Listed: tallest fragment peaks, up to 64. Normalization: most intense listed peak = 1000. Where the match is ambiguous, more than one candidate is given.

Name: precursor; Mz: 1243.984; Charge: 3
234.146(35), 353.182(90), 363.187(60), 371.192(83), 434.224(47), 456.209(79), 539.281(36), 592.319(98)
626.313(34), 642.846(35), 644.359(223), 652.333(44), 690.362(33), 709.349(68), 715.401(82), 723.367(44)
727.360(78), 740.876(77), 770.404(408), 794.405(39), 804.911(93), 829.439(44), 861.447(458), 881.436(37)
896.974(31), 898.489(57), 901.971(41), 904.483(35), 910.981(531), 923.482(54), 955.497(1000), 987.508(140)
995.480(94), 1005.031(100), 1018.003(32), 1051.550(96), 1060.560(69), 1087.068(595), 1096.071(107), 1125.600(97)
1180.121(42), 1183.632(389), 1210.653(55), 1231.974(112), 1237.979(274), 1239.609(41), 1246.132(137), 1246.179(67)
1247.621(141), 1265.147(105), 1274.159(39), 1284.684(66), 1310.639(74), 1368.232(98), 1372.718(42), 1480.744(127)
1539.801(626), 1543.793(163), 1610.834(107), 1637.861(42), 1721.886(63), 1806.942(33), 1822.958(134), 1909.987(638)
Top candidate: EPSAAPVAASNPFAGIQLVPTTAPASTPVGTNAPLAESK 60% or PESAAPVAASNPFAGIQLVPTTAPASTPVGTNAPLAESK 35%
These differ by one swap of neighbours.
Measured neutral mass: 3728.930 Da
Labelled peaks, assuming the first: 234.15 [y2], 363.19 [y3], 371.19 [internal PTTA], 434.22 [y4], 456.21 [b5], 539.28 [internal PTTAPA], 592.32 [y12^2], 642.85 [y13^2], 644.36 [y6], 652.33 [b7], 715.40 [y7], 723.37 [b8], 770.40 [y16^2], 794.41 [b9], 829.44 [y8], 881.44 [b10], 955.50 [y20^2], 987.51 [y10], 995.48 [b11], 1005.03 [y21^2], 1125.60 [y23^2], 1183.63 [y12], 1210.65 [y25^2], 1237.98 [parent-H2O^3], 1239.61 [b13], 1246.18 [y26^2], 1284.68 [y13], 1310.64 [b14], 1368.23 [y28^2], 1480.74 [b16], 1539.80 [y16], 1610.83 [y17], 1637.86 [y34^2], 1721.89 [b18], 1909.99 [y20]

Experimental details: The sample material stems from Arabidopsis thaliana. Sample details: extract: IgG bead affinity purification, in-gel tryptic digest. Peptides were generated by digestion with trypsin. Run on maXis.